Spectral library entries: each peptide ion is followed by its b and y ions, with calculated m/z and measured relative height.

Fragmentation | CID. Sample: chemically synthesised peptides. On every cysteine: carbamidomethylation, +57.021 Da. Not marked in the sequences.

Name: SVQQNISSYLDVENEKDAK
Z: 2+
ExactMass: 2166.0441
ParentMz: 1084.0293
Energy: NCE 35
mz_array: [315.17, 333.18, 443.22, 461.27, 524.25, 557.27, 590.31, 662.33, 670.35, 704.36, 749.36, 757.38, 833.40, 844.42, 862.92, 917.94, 926.95, 932.47, 975.46, 990.98, 1007.48, 1040.51, 1047.50, 1120.56, 1160.58, 1235.59, 1323.64, 1334.66, 1410.67, 1463.70, 1497.71, 1577.74, 1610.79, 1706.79, 1724.83, 1834.88, 1852.89, 1949.91]
intensity_array: [1.87, 5.33, 5.31, 9.95, 1.33, 9.16, 6.37, 0.55, 24.89, 31.35, 4.07, 4.61, 39.97, 4.16, 2.60, 5.58, 8.12, 93.21, 4.33, 19.17, 9.65, 4.02, 56.74, 7.79, 41.43, 15.49, 30.96, 9.16, 36.50, 7.57, 100.00, 1.42, 18.19, 6.05, 14.42, 2.70, 3.45, 22.94]
annotation: ["b3", "y3", "b4", "y4", "y9^2", "b5", "y5", "y11^2", "b6", "y6", "y13^2", "b7", "y7", "b8", "y15^2", "b16^2", "y16^2", "y8", "b17^2", "y17^2", "b9", "y18^2", "y9", "b10", "y10", "b11", "y11", "b12", "y12", "b13", "y13", "b14", "y14", "b15", "y15", "b16", "y16", "b17"]

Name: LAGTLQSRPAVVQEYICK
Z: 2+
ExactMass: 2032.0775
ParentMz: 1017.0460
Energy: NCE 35
mz_array: [307.14, 343.20, 420.23, 456.28, 498.29, 555.29, 583.29, 584.34, 597.35, 661.38, 671.37, 681.86, 712.33, 725.90, 789.41, 807.44, 827.47, 840.39, 845.95, 896.47, 924.99, 939.46, 943.99, 995.56, 1038.53, 1094.63, 1109.57, 1193.70, 1206.62, 1321.76, 1362.72, 1449.75, 1450.80, 1577.81, 1613.86, 1690.89, 1726.95, 1791.94, 1848.96, 1886.98]
intensity_array: [23.57, 2.96, 19.63, 3.60, 1.23, 1.24, 37.96, 15.30, 3.49, 11.00, 2.23, 1.68, 25.63, 33.33, 8.10, 31.10, 66.50, 20.37, 11.79, 9.14, 30.00, 36.82, 21.84, 47.41, 6.25, 69.87, 5.91, 74.17, 45.26, 50.63, 9.86, 21.45, 94.68, 7.86, 50.44, 1.22, 100.00, 0.18, 0.88, 5.08]
annotation: ["y2", "b4", "y3", "b5", "b10^2", "y9^2", "y4", "b6", "b12^2", "b13^2", "b7", "y11^2", "y5", "b14^2", "y13^2", "b15^2", "b8", "y6", "y14^2", "y15^2", "y16^2", "y7", "b17^2", "b10", "y8", "b11", "y9", "b12", "y10", "b13", "y11", "y12", "b14", "y13", "b15", "y14", "b16", "y15", "y16", "b17"]

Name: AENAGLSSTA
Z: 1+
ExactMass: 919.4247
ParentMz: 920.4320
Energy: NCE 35
mz_array: [278.13, 315.13, 365.17, 386.17, 443.19, 478.25, 535.27, 556.27, 606.31, 643.30, 720.35, 730.34, 831.38, 849.39]
intensity_array: [0.58, 4.63, 1.45, 5.43, 11.60, 9.19, 30.79, 100.00, 22.06, 71.53, 38.60, 44.17, 89.65, 7.72]
annotation: ["y3", "b3", "y4", "b4", "b5", "y5", "y6", "b6", "y7", "b7", "y8", "b8", "b9", "y9"]

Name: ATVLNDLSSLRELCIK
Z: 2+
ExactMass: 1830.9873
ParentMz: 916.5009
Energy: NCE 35
mz_array: [260.20, 272.16, 385.24, 420.23, 499.29, 533.31, 553.31, 609.85, 614.31, 650.35, 662.35, 667.36, 724.38, 727.40, 780.92, 786.91, 814.43, 818.46, 830.46, 843.45, 880.98, 931.54, 1014.55, 1018.57, 1105.60, 1170.65, 1218.69, 1299.69, 1333.71, 1412.77, 1447.76, 1560.84, 1572.81, 1659.91, 1685.89]
intensity_array: [2.44, 2.84, 7.79, 5.99, 3.52, 11.46, 2.81, 10.01, 10.58, 5.88, 8.11, 8.55, 10.61, 10.71, 100.00, 22.91, 11.57, 21.00, 18.31, 17.42, 23.52, 12.10, 5.33, 22.57, 26.07, 6.32, 27.08, 14.45, 10.71, 22.55, 21.94, 5.49, 5.23, 1.08, 11.15]
annotation: ["y2", "b3", "b4", "y3", "b5", "y4", "y9^2", "y10^2", "b6", "b12^2", "y5", "y11^2", "y12^2", "b7", "y13^2", "b14^2", "b8", "y6", "y14^2", "b15^2", "y15^2", "y7", "b10", "y8", "y9", "b11", "y10", "b12", "y11", "b13", "y12", "y13", "b14", "y14", "b15"]

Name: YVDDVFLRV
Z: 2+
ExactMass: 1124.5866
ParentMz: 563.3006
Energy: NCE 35
mz_array: [263.14, 274.19, 317.21, 374.72, 378.17, 387.27, 432.23, 481.77, 493.19, 504.76, 534.34, 592.26, 633.41, 739.33, 748.44, 852.41, 863.46, 962.53, 1008.51]
intensity_array: [27.17, 13.60, 0.89, 0.11, 8.72, 13.65, 0.95, 1.20, 13.39, 71.68, 57.32, 20.69, 11.98, 5.52, 12.93, 7.53, 100.00, 2.83, 4.23]
annotation: ["b2", "y2", "y5^2", "y6^2", "b3", "y3", "y7^2", "y8^2", "b4", "b8^2", "y4", "b5", "y5", "b6", "y6", "b7", "y7", "y8", "b8"]

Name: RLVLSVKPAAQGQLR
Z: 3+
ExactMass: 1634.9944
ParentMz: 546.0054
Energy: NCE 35
mz_array: [175.12, 185.13, 237.15, 270.19, 285.19, 288.20, 301.17, 336.69, 369.26, 372.21, 416.26, 420.74, 447.30, 473.28, 482.34, 482.82, 484.79, 518.34, 534.32, 569.38, 577.84, 582.37, 601.34, 610.88, 634.38, 668.45, 672.38, 674.91, 731.45, 740.45, 743.42, 796.54, 840.47, 893.59, 964.63, 968.56, 1035.67, 1067.63, 1154.66, 1163.73, 1220.75, 1366.82]
intensity_array: [2.91, 1.25, 0.15, 1.41, 1.12, 1.79, 1.81, 1.77, 4.39, 1.50, 3.75, 100.00, 18.80, 24.02, 15.72, 15.72, 15.75, 17.93, 26.76, 9.40, 3.56, 8.04, 15.55, 1.90, 2.54, 80.52, 37.57, 6.23, 6.87, 9.19, 21.00, 80.96, 94.29, 2.75, 1.31, 1.00, 0.75, 0.12, 0.08, 0.14, 0.15, 0.07]
annotation: ["y1", "b3^2", "y4^2", "b2", "b5^2", "y2", "y5^2", "y6^2", "b3", "y7^2", "y3", "y8^2", "b8^2", "y4", "b4", "b9^2", "y9^2", "b10^2", "y10^2", "b5", "y11^2", "b11^2", "y5", "b12^2", "y12^2", "b6", "y6", "b13^2", "b14^2", "y14^2", "y7", "b7", "y8", "b8", "b9", "y9", "b10", "y10", "y11", "b11", "b12", "y13"]

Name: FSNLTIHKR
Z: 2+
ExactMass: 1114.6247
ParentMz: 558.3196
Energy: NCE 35
mz_array: [175.12, 235.11, 277.18, 303.21, 327.71, 349.15, 384.25, 407.22, 440.27, 441.27, 462.23, 471.26, 484.79, 553.36, 563.28, 654.40, 676.37, 767.49, 813.43, 881.53, 941.52, 968.56]
intensity_array: [17.10, 4.01, 1.23, 24.04, 2.34, 19.27, 5.91, 5.36, 46.75, 50.05, 14.70, 3.56, 51.76, 33.35, 1.89, 100.00, 3.86, 20.41, 15.08, 16.19, 28.81, 5.74]
annotation: ["y1", "b2", "y4^2", "y2", "y5^2", "b3", "y6^2", "b7^2", "y3", "y7^2", "b4", "b8^2", "y8^2", "y4", "b5", "y5", "b6", "y6", "b7", "y7", "b8", "y8"]

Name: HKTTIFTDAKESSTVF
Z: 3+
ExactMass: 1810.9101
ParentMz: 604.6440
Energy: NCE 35
mz_array: [184.11, 265.15, 266.16, 291.17, 364.71, 366.20, 367.21, 399.21, 415.23, 453.23, 468.26, 472.75, 492.24, 508.26, 542.76, 572.31, 581.34, 616.30, 636.83, 669.31, 672.84, 680.35, 723.86, 728.41, 773.89, 774.39, 797.40, 823.92, 829.46, 868.44, 944.48, 983.47, 1015.52, 1084.52, 1143.62, 1231.58, 1272.66, 1359.69, 1445.72]
intensity_array: [0.01, 1.67, 0.41, 0.14, 0.60, 0.45, 0.14, 0.15, 0.70, 1.21, 0.62, 2.14, 0.16, 1.80, 0.39, 1.33, 1.24, 0.56, 1.16, 1.00, 0.48, 5.22, 2.35, 1.47, 0.36, 31.01, 1.37, 100.00, 0.41, 0.90, 0.43, 0.74, 0.17, 0.42, 0.01, 0.02, 0.01, 0.01, 0.01]
annotation: ["b3^2", "y2", "b2", "b5^2", "b6^2", "y3", "b3", "y7^2", "b7^2", "y4", "b4", "b8^2", "y9^2", "b9^2", "y10^2", "b10^2", "b5", "y11^2", "b11^2", "y6", "y12^2", "b12^2", "b13^2", "b6", "y14^2", "b14^2", "y7", "b15^2", "b7", "y8", "b8", "y9", "b9", "y10", "b10", "y11", "b11", "b12", "y13"]

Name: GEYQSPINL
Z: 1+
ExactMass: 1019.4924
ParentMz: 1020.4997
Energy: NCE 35
mz_array: [350.13, 359.23, 456.28, 478.19, 543.31, 565.23, 662.28, 671.37, 775.36, 834.44, 889.41, 963.48]
intensity_array: [1.48, 0.87, 100.00, 1.54, 45.04, 14.17, 3.34, 12.90, 42.85, 23.07, 45.90, 0.26]
annotation: ["b3", "y3", "y4", "b4", "y5", "b5", "b6", "y6", "b7", "y7", "b8", "y8"]

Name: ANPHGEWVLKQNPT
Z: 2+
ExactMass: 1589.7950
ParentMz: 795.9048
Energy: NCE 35
mz_array: [217.12, 283.14, 331.16, 400.24, 420.20, 446.21, 459.22, 477.22, 493.28, 566.80, 586.31, 587.31, 606.26, 630.83, 654.84, 687.85, 700.40, 703.36, 736.38, 760.39, 799.47, 891.41, 985.55, 1004.49, 1114.59, 1132.59, 1171.61, 1260.65, 1308.67, 1374.69, 1405.72]
intensity_array: [0.06, 0.65, 6.17, 0.59, 5.98, 0.35, 3.90, 3.26, 1.22, 2.93, 4.42, 29.66, 15.31, 4.48, 6.26, 42.70, 21.80, 100.00, 13.27, 6.36, 0.51, 25.88, 14.28, 38.38, 3.91, 13.71, 20.68, 7.14, 2.64, 26.34, 1.89]
annotation: ["y2", "b3", "y3", "y7^2", "b4", "b8^2", "y4", "b5", "y8^2", "b10^2", "y10^2", "y5", "b6", "b11^2", "y11^2", "b12^2", "y6", "y12^2", "b13^2", "y13^2", "y7", "b8", "y8", "b9", "y9", "b10", "y10", "b11", "y11", "b12", "y12"]